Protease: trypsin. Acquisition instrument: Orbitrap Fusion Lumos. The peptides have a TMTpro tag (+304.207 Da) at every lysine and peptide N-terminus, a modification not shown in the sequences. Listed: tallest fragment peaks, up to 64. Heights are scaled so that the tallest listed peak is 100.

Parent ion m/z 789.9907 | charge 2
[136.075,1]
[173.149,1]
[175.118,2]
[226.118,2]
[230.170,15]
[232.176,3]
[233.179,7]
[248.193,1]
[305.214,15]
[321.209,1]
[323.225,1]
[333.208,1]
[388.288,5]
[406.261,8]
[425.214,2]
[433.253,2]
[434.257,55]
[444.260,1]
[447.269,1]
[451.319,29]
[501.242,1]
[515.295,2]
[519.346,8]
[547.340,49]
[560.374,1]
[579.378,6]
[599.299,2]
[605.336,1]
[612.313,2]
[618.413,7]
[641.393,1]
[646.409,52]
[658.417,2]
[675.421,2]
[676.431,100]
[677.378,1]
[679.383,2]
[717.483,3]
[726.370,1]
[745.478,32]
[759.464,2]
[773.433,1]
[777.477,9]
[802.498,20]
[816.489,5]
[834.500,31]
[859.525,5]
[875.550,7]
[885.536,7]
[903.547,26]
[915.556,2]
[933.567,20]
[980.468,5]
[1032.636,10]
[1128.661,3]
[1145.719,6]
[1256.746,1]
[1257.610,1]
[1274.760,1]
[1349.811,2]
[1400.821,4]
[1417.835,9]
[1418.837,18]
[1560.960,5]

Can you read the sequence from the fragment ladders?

For precursor m/z 789.9907 and charge 2+: neutral mass 1577.967 Da.

Series: y; read from: C-terminus; start: water plus a proton (19.018):
y1 451.319: +432.301 = K(+304.21)
y2 579.378: +128.059 = Q
y3 676.431: +97.053 = P
y4 777.477: +101.046 = T
y5 834.500: +57.023 = G
y6 933.567: +99.067 = V
y7 1032.636: +99.069 = V
y8 1145.719: +113.083 = L/I
Going from the last y ion to the whole peptide (MH+): 433.26 = E with the terminal +304.21

The b series goes from the N-terminus, and its starting value is a proton (1.007):
b1 434.257: +433.250 = E with the terminal +304.21
b2 547.340: +113.083 = L/I
b3 646.409: +99.069 = V
b4 745.478: +99.069 = V
b5 802.498: +57.020 = G
b6 903.547: +101.049 = T
b8 1128.661: +225.114 = a gap that fits P + Q (order open)
MH+ minus water minus the last b ion: 432.30 = K(+304.21)

The match is EIVVGTPQK (calculated mass 1577.964 Da). Telling L from I takes more than these masses.

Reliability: 99%
Peak labels:
451.319: y1
579.378: y2
676.431: y3
777.477: y4
834.500: y5
933.567: y6
1032.636: y7
1145.719: y8
434.257: b1
547.340: b2
646.409: b3
745.478: b4
802.498: b5
903.547: b6
1128.661: b8
658.417: y3-H2O
759.464: y4-H2O
816.489: y5-H2O
915.556: y6-H2O
885.536: b6-H2O
406.261: a1
519.346: a2
618.413: a3
717.483: a4
875.550: a6
226.118: internal PQ
305.214: cleaved tag